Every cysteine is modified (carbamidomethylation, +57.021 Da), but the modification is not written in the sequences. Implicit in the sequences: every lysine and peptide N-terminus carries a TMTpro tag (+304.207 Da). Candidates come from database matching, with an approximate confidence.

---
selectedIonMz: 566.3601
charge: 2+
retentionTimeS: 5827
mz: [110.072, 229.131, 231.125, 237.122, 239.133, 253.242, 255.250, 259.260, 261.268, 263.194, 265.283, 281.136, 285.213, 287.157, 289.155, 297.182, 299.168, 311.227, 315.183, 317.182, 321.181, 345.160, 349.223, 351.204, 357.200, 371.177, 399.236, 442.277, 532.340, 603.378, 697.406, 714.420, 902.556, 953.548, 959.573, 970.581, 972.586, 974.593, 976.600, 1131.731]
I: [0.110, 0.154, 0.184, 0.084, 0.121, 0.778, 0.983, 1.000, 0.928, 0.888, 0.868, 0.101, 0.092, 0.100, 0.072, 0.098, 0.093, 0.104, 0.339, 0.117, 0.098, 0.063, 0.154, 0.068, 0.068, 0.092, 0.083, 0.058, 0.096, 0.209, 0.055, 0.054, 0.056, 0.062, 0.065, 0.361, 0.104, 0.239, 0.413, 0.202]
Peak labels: 714.420 y6, 532.340 b2, 603.378 b3, 399.236 y3-NH3, 697.406 y6-NH3
Best hit: LNALQLR [strong, 90%]
PTMs: only the fixed ones; Formula: C44[13C]7H91N13[15N]2O13; Backbone bonds with an ion: 3 of 6; Protein: GPI transamidase component PIG-S (Pigs, G3IK45); Location: 54-60; Neutral mass: 1130.706 Da

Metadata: Biological source: Cricetulus griseus. Experimental condition: run type: fraction series; strain: CHO-K1 GS; material: cells; extract: tryptic peptides, high pH reversed-phase fraction; fraction: fraction 4. Protein digestion was performed with trypsin. Data acquired on timsTOF Pro.